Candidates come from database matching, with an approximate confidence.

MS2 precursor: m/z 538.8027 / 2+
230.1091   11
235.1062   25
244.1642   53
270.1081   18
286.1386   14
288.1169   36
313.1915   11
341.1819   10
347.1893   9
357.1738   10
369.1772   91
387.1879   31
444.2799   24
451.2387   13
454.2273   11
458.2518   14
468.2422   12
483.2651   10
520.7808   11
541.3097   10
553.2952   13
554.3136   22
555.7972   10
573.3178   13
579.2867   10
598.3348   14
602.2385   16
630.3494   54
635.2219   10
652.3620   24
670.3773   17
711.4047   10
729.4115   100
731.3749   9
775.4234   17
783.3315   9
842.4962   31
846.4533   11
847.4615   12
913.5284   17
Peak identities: 235.11 b2, 244.16 y2, 270.11 int. GET-H2O, 286.14 int. VGE, 288.12 int. GET, 387.19 int. VGET, 444.28 y4, 573.32 y5, 630.35 y6, 711.40 y7-H2O, 729.41 y7, 842.50 y8, 913.53 y9
Peptide call: YAIVGETVPK [0.99]
Calculated mass: 1075.5914 Da | Bonds covered: 7 of 9 | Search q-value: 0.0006 | Order not shown by the fragments: T7-V8, P9-K10

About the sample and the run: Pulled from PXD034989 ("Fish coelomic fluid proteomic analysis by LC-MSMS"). Digest: trypsin. Data were collected on timsTOF Pro.